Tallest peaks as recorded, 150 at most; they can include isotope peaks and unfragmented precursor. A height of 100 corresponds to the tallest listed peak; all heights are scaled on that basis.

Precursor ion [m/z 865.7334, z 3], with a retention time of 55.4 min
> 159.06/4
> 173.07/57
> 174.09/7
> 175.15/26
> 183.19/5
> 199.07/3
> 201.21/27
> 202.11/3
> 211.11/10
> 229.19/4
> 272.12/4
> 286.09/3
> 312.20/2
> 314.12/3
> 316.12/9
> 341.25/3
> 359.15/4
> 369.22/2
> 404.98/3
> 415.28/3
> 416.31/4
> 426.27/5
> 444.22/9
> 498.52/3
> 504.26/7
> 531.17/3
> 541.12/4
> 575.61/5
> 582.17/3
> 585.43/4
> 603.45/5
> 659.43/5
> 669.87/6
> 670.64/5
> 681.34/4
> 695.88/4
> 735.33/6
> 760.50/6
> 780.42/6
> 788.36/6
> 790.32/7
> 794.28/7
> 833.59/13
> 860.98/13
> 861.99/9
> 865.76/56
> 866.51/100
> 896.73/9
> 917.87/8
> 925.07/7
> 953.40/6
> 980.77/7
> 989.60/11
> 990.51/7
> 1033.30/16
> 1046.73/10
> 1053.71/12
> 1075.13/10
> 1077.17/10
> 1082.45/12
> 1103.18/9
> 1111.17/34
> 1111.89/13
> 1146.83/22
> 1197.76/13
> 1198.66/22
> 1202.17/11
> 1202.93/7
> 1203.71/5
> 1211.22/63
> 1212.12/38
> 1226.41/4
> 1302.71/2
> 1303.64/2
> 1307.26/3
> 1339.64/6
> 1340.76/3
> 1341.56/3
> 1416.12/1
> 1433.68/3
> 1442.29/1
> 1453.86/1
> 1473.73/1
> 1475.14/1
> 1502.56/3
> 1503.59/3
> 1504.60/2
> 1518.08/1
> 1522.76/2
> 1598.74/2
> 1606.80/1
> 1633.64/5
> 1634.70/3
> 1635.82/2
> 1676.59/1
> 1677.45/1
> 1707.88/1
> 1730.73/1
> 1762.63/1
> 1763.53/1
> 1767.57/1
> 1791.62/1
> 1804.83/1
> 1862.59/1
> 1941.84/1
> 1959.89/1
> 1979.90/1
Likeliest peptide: SLDGASVSENHEIYMKDSVSAAEVG (0.99)
Calculated mass: 2594.1806 Da
Precursor mass error: -0.9 ppm
Explained intensity: 38%
Observed mass: 2594.178 Da
Peptide ends: one end was not made by the enzyme
Ion assignments: 173.07: a2+, 175.15: y2+, 183.19: b2-H2O+, 201.21: b2+, 286.09: y3-H2O+, 316.12: b3+, 416.31: a5+, 426.27: b5-H2O+, 444.22: b5+, 531.17: b6+, 1033.30: y19++, 1103.18: y21-H2O++, 1111.17: b21++, 1111.89: y21++, 1146.83: b22++, 1202.17: b23-H2O++, 1211.22: b23++, 1226.41: b12+, 1339.64: b13+, 1340.76: b13+ iso1, 1502.56: b14+, 1503.59: b14+ iso1, 1633.64: b15+, 1634.70: b15+ iso1

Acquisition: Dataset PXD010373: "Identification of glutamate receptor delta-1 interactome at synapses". organism=Mus musculus. Conditions of this sample: strain: Swiss; material: brain synaptic membrane fraction; time: postnatal day 15; extract: immunoprecipitation, on-bead tryptic digest. Protein digestion was performed with trypsin. Precursors were fragmented using HCD; instrument: Orbitrap Fusion Lumos. The fragment scans are low resolution (about ±0.5 m/z).